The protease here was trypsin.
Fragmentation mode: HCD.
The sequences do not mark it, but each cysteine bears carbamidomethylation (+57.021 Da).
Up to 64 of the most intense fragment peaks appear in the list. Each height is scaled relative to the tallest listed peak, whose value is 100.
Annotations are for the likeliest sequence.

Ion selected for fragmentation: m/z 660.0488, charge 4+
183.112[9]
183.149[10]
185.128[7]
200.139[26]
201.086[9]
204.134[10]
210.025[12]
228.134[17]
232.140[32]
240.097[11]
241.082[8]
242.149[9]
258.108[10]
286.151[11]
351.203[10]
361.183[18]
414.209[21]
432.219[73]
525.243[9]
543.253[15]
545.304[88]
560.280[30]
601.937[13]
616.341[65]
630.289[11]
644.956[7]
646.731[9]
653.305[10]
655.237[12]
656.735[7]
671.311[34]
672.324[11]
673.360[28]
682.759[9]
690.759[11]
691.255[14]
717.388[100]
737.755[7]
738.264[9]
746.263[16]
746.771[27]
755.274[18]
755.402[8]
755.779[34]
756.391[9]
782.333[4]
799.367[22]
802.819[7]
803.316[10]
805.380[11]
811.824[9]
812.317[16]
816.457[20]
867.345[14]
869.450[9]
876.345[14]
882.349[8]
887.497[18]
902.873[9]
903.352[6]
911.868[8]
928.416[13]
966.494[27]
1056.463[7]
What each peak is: 232.140 y(2) +GR | 361.183 y(3) +E | 432.219 y(4) +A | 545.304 y(5) +I | 616.341 y(6) +A | 717.388 y(7) +T | 816.457 y(8) +V | 887.497 y(9) +A | 286.151 b(2) +ER | 414.209 b(3) +Q | 543.253 b(4) +E | 671.311 b(5) +Q | 799.367 b(6) +Q | 928.416 b(7) +E | 1056.463 b(8) +Q | 655.237 b(10)++ +E(+52.91)A | 690.759 b(11)++ +A | 755.274 b(12)++ +E | 811.824 b(13)++ +L | 525.243 b(4)-H2O | 653.305 b(5)-H2O | 746.263 b(12)-H2O++ | 802.819 b(13)-H2O++ | 185.128 int(AI) | 201.086 int(AE) | 240.097 int(QE-H2O) | 242.149 int(LQ) | 258.108 int(QE) | 691.255 b(11)++ isotope | 746.771 b(12)-H2O++ isotope | 803.316 b(13)-H2O++ isotope
Match: ERQEQQEQEAAELQAVTAIAEGR with an iron(III) ion in place of three protons (+52.911 Da); the site is not settled
ID confidence: 90%